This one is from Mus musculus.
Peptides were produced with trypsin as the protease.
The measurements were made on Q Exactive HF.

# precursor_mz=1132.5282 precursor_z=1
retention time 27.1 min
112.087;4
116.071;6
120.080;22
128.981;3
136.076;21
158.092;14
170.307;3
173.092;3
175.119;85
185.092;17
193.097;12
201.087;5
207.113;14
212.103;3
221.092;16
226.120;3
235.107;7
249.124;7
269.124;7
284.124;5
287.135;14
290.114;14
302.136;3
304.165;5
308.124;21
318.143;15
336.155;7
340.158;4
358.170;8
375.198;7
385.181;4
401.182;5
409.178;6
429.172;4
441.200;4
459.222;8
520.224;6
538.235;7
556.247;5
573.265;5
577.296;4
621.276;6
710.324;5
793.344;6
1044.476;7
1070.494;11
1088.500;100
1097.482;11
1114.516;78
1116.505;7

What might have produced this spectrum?
GYSFTTTAER
Reliability: secure
Not ruled out: none found

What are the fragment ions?
175.119: y1+, 304.165: y2+, 375.198: y3+, 577.296: y5+, 221.092: b2+, 308.124: b3+, 556.247: b5+, 538.235: b5-H2O+, 193.097: a2+, 1114.516: precursor-H2O+, 173.092: int(TA), 201.087: int(AE), 207.113: int(SF-CO), 235.107: int(SF), 249.124: int(FT), 284.124: int(TAE-H2O), 302.136: int(TAE), 318.143: int(SFT-H2O), 336.155: int(SFT), 112.087: immonium R-NH3, 120.080: immonium F, 136.076: immonium Y

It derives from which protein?
Actin, cytoplasmic 2 (Actg1, P63260), residues 197 to 206 (other genes whose proteins hold it: 1).

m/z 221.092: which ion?
Peak at m/z 221.092, assigned b2+: the first 2 residues (GY), charge 1+.